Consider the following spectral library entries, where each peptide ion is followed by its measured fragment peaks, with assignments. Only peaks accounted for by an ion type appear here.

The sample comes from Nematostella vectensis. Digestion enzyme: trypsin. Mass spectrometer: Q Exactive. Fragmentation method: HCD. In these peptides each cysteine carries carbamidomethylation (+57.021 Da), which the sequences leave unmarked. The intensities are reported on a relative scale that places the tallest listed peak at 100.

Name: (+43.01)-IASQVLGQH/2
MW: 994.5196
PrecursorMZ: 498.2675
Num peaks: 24
72.081 15 imm. V
84.045 3 imm. Q-17
86.097 100 imm. L/I
101.071 7 imm. Q
110.072 8 imm. H
129.102 64 a1
156.077 33 y1
157.097 43 b1
216.098 9 internal SQ
228.134 22 b2
267.109 5 y2-17
287.137 5 internal ASQ
297.156 4 b3-18
315.166 7 b3
341.157 24 y3
386.203 3 internal ASQV
411.218 2 y8-18^2
425.216 3 b4-18
443.224 4 b4
454.241 15 y4
553.310 12 y5
664.341 3 y6-17
768.398 7 y7
839.444 8 y8
Assignment confidence: 90%

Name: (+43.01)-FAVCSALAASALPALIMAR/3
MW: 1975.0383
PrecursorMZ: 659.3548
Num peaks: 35
141.102 4 internal PA-28
157.134 4 internal AL-28
163.087 25 a1
169.097 5 internal PA
175.119 6 y1
185.128 2 internal AL
191.081 39 b1
246.155 2 y2
262.119 47 b2
272.161 3 internal SAL
282.180 6 internal ALP
301.095 3 internal CSA-18
319.107 8 internal CSA
333.190 5 a3
343.196 2 internal SALA
361.187 15 b3
377.196 4 y3
386.232 18 y7^2
395.266 2 internal LPAL
432.193 4 internal CSAL
490.282 7 y4
521.217 4 b4
603.367 9 y5
661.280 8 b6-18
674.407 7 y6
679.289 5 b6
754.429 3 y7-17
771.454 100 y7
792.363 6 b7
863.404 4 b8
884.545 14 y8
955.571 8 y9
1042.603 12 y10
1113.640 11 y11
1184.673 8 y12
Assignment confidence: 90%

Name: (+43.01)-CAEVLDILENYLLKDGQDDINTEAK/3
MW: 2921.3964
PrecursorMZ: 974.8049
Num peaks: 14
204.044 54 b1
275.082 53 b2
404.123 100 b3
503.191 43 b4
562.286 15 y5
667.314 12 y12^2
675.360 12 y6
731.307 14 b6
918.954 15 y16^2
983.478 14 y17^2
1154.074 42 y20^2
1205.526 20 y11
1210.609 38 y21^2
1333.624 19 y12
Assignment confidence: 90%